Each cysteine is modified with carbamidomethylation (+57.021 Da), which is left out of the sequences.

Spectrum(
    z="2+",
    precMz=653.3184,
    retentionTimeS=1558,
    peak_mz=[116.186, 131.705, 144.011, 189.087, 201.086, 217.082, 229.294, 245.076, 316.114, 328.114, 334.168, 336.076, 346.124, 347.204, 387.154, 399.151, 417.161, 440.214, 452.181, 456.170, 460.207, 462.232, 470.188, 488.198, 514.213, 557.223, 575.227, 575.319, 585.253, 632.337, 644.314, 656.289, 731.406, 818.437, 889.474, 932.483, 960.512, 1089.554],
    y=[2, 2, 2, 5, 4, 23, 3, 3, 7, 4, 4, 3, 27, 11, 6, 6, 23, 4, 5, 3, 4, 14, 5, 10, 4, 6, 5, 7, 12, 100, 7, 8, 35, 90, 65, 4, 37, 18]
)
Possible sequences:
* TDEAASVGIDATR, 99%
Theoretical neutral mass: 1304.6208 Da
Precursor mass error: +1.1 ppm
Protein: High-affinity branched-chain amino acid transport system permease protein LivH (livH5, A0A0D8FQ05)
Position in protein: 177-189
Residues whose order the peaks leave open: T1-D2, A11-R13
Peak identities:
| m/z | ion |
|---|---|
| 347.204 | y_3 +ATR |
| 462.232 | y_4 +D |
| 575.319 | y_5 +I |
| 632.337 | y_6 +G |
| 731.406 | y_7 +V |
| 818.437 | y_8 +S |
| 889.474 | y_9 +A |
| 960.512 | y_10 +A |
| 1089.554 | y_11 +E |
| 217.082 | b_2 +TD |
| 346.124 | b_3 +E |
| 417.161 | b_4 +A |
| 488.198 | b_5 +A |
| 575.227 | b_6 +S |
| 328.114 | b_3-H2O |
| 399.151 | b_4-H2O |
| 470.188 | b_5-H2O |
| 557.223 | b_6-H2O |
| 656.289 | b_7-H2O |
| 189.087 | a_2 |
| 460.207 | a_5 |
| 644.314 | p-H2O(2+) |
| 201.086 | internal-EA |
| 245.076 | internal-DE |
| 316.114 | internal-DEA |
| 387.154 | internal-DEAA |

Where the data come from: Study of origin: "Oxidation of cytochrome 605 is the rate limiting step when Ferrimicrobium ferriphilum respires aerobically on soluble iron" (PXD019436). The sample was prepared from Ferrimicrobium acidiphilum DSM 19497. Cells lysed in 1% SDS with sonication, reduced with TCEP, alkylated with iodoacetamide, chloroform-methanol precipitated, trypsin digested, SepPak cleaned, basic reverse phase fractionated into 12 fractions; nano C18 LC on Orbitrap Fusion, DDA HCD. The sample: strain: DSM 19497; material: cells. Digestion: trypsin. Mass spectrometer Orbitrap Fusion, fragmentation HCD.